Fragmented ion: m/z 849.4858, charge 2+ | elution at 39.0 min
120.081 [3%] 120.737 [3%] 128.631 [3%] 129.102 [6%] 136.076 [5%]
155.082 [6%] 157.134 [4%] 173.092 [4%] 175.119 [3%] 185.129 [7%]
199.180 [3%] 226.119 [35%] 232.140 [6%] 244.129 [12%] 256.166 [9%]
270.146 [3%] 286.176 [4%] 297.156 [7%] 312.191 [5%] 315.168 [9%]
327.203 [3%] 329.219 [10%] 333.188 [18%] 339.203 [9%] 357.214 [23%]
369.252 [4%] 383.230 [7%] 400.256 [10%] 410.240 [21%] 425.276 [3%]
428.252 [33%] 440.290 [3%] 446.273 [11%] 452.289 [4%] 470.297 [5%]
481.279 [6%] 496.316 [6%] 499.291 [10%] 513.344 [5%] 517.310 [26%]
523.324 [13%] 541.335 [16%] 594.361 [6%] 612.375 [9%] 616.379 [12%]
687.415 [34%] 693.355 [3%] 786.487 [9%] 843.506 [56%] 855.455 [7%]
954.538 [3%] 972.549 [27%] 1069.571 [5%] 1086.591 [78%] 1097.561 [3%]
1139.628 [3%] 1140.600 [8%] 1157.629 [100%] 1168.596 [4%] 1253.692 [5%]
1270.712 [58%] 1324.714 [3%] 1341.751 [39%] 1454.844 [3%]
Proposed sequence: ATALALANEGVAVAITGR
Estimated confidence: 99%
Chemical formula: C73H128N22O24 | Precursor error: +5.8 ppm | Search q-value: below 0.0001 | Source protein: 3-oxoacyl-(Acyl-carrier-protein) reductase (Celly_1438, F0RID4) | Protein positions: 21-38 | Organism: Cellulophaga lytica | Observed mass: 1696.957 Da | Order not fixed by the main ion series: A1-T2
Annotated peaks:
155.082	b2-H2O
157.134	internal AL-CO
173.092	b2
175.119	y1
185.129	internal AL
226.119	b3-H2O
232.140	y2
244.129	b3
256.166	internal ALA
286.176	internal TAL
327.203	internal GVAV
329.219	a4
333.188	y3
339.203	b4-H2O
357.214	b4
369.252	internal ALAL
400.256	a5
410.240	b5-H2O
428.252	b5
446.273	y4
513.344	a6
517.310	y5
523.324	b6-H2O
541.335	b6
594.361	b7-H2O
612.375	b7
616.379	y6
687.415	y7
786.487	y8
843.506	y9
855.455	b9
954.538	y10-H2O
972.549	y10
1069.571	y11-NH3
1086.591	y11
1139.628	y12-H2O
1140.600	y12-NH3
1157.629	y12
1253.692	y13-NH3
1270.712	y13
1324.714	y14-NH3
1341.751	y14
1454.844	y15

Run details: The study's record names Cellulophaga lytica and Pseudosulfitobacter pseudonitzschiae. Recorded for this sample: material: cells from agar colonies; medium: RMAR agar (1.2% agar). The enzyme used for digestion was trypsin. Peptides were fragmented with HCD and the spectra were recorded on Orbitrap Exploris 480.